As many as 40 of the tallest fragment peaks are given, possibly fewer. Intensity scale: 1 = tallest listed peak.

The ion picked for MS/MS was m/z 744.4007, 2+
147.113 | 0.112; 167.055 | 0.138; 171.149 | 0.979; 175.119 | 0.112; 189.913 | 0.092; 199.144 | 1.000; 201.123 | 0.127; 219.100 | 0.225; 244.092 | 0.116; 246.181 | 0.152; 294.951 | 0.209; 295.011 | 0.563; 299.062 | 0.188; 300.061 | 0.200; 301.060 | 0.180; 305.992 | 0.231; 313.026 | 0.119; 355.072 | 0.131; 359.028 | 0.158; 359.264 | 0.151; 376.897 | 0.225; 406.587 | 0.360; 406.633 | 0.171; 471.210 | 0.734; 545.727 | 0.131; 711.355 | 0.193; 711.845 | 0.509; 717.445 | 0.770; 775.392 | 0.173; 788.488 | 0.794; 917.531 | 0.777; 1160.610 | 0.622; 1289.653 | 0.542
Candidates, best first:
#1 VVENEEASASIIVK, probability 99%
Mods: none
Calculated mass: 1486.7879 Da
Explained intensity: 55%
Taxon: Homo sapiens
Observed mass: 1486.787 Da
Order not fixed by the main ion series: N4-E5, S8-I11
Peak annotations: y(1) (147.11), y(2) (246.18), y(3) (359.26), y(7) (717.45), y(8) (788.49), y(9) (917.53), y(11) (1160.61), y(12) (1289.65), b(2) (199.14), a(2) (171.15), SI internal (201.12), EN internal (244.09)

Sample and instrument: The material is from Homo sapiens. Acquired with HCD fragmentation.